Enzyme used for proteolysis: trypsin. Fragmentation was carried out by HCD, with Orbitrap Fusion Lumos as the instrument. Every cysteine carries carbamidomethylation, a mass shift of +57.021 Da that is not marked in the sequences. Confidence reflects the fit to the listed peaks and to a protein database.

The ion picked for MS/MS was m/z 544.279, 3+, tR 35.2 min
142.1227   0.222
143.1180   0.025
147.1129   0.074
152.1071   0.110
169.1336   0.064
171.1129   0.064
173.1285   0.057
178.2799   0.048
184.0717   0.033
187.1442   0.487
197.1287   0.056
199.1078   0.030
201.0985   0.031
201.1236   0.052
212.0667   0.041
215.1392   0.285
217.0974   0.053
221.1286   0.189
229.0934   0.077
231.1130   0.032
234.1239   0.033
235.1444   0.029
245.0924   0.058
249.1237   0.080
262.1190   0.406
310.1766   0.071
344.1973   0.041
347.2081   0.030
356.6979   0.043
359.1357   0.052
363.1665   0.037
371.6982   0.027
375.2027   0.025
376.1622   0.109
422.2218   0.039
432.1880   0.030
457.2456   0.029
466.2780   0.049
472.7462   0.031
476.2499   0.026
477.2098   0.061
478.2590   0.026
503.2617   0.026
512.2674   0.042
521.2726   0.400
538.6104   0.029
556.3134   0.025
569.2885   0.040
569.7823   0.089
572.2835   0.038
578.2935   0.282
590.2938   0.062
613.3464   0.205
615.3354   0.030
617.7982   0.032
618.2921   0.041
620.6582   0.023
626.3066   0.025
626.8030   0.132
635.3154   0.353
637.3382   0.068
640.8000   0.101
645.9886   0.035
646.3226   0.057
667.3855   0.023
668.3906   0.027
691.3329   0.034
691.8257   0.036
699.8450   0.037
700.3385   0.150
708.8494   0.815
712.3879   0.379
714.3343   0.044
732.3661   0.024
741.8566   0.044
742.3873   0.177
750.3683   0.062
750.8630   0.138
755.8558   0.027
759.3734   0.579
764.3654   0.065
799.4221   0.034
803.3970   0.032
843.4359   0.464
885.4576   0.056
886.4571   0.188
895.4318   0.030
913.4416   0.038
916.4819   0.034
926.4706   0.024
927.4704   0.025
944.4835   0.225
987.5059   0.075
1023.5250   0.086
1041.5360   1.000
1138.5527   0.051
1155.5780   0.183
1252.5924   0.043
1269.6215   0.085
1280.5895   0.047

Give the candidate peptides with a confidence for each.
LTFNNPTTEFRYK (99%)

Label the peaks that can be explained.
147.1129: y1, 310.1766: y2, 466.2780: y3, 613.3464: y4, 742.3873: y5, 371.6982: y5 2+, 843.4359: y6, 422.2218: y6 2+, 944.4835: y7, 472.7462: y7 2+, 1041.5360: y8, 521.2726: y8 2+, 1155.5780: y9, 578.2935: y9 2+, 1269.6215: y10, 635.3154: y10 2+, 708.8494: y11 2+, 759.3734: y12 2+, 215.1392: b2, 476.2499: b4, 590.2938: b5, 926.4706: y7-H2O, 1023.5250: y8-H2O, 512.2674: y8-H2O 2+, 1138.5527: y9-NH3, 569.2885: y9-H2O 2+, 569.7823: y9-NH3 2+, 1252.5924: y10-NH3, 626.3066: y10-H2O 2+, 626.8030: y10-NH3 2+, 699.8450: y11-H2O 2+, 700.3385: y11-NH3 2+, 750.3683: y12-H2O 2+, 750.8630: y12-NH3 2+, 197.1287: b2-H2O, 344.1973: b3-H2O, 572.2835: b5-H2O, 187.1442: a2, 171.1129: PT-CO internal, 199.1078: PT internal, 201.0985: NN-CO internal, 221.1286: TF-CO internal, 229.0934: NN internal, 231.1130: TF-H2O internal, 234.1239: FN-CO internal, 249.1237: TF internal, 262.1190: FN internal, 363.1665: TFN internal, 376.1622: FNN internal, 477.2098: TFNN internal, 732.3661: PTTEFR internal, 927.4704: y7-H2O isotope

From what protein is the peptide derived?
Protein ENL (MLLT1, Q03111, Homo sapiens), residues 122 to 134.

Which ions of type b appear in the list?
b2, b4 and b5.

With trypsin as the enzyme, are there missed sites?
1, on the C-terminal side of R11.